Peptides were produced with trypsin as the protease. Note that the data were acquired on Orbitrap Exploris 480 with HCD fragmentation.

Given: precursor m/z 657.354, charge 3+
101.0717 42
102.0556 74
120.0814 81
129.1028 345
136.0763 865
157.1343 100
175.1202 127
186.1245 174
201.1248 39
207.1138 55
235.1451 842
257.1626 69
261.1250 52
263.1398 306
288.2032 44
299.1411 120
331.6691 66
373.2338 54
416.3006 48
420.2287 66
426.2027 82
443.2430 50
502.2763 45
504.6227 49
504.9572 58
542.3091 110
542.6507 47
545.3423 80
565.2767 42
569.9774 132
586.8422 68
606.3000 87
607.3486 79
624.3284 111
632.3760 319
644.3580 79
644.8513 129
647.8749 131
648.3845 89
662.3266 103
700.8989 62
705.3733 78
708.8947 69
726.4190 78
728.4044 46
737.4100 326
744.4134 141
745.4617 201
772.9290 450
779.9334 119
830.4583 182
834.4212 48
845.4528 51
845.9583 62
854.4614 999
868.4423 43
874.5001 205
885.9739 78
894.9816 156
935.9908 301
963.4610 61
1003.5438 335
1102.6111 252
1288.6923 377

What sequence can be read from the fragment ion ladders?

With m/z 657.354 and charge 3+, the precursor has a neutral mass of 1969.040 Da.

y ions in order from the C-terminus, measured from water plus a proton (19.018):
y1 175.1202: +156.1024 = R
y2 288.2032: +113.0830 = L/I
y3 416.3006: +128.0974 = K
y4 545.3423: +129.0417 = E
y5 632.3760: +87.0337 = S
y6 745.4617: +113.0857 = L/I
y7 874.5001: +129.0384 = E
y8 1003.5438: +129.0437 = E
y9 1102.6111: +99.0673 = V
y10 1288.6923: +186.0812 = W
From the final y ion to the full peptide (MH+): 681.36 = a gap of unknown composition

b series | from N-terminus | start H+ (1.007):
b2 263.1398: +262.1325 = a gap that could be V + Y
b3 426.2027: +163.0629 = Y
b ion 868.4423: +442.2396 = a gap of unknown composition

b 426.2027 plus y 1288.6923 differs from the neutral mass plus two protons by 256.16 = a gap that could be K + Q

Reading, N- to C-terminus: <gap 262.1325>Y<gap 256.16>WVEELSEKLR (unresolved stretches are given as masses). L = Leu or Ile.

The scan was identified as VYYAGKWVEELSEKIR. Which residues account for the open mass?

VY accounts for the 262.1325 gap (calc. 262.132).
AGK accounts for the 256.16 gap (calc. 256.154).
Total: 1969.031 Da calculated, 1969.040 Da from the precursor.

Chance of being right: 0.99
Peak assignments:
m/z 854.4614: y14++
m/z 136.0763: Imm-Y
m/z 235.1451: a2
m/z 772.9290: y13++
m/z 1288.6923: y10
m/z 1003.5438: y8
m/z 737.4100: y12++
m/z 632.3760: y5
m/z 263.1398: b2
m/z 935.9908: y15++
m/z 1102.6111: y9
m/z 874.5001: y7
m/z 745.4617: y6
m/z 186.1245: int(GK)
m/z 569.9774: y14+++
m/z 644.8513: y10++
m/z 175.1202: y1
m/z 624.3284: y15+++
m/z 426.2027: b3
m/z 545.3423: y4
m/z 102.0556: Imm-E
m/z 257.1626: int(AGK)
m/z 708.8947: y11++
m/z 420.2287: int(YAGK)
m/z 845.9583: y14-H2O++ isotope
m/z 373.2338: y6++
m/z 845.4528: y14-H2O++
m/z 443.2430: int(AGKW)
m/z 416.3006: y3
m/z 728.4044: y12-H2O++
m/z 502.2763: y8++
m/z 288.2032: y2
m/z 868.4423: b7
m/z 201.1248: int(LS)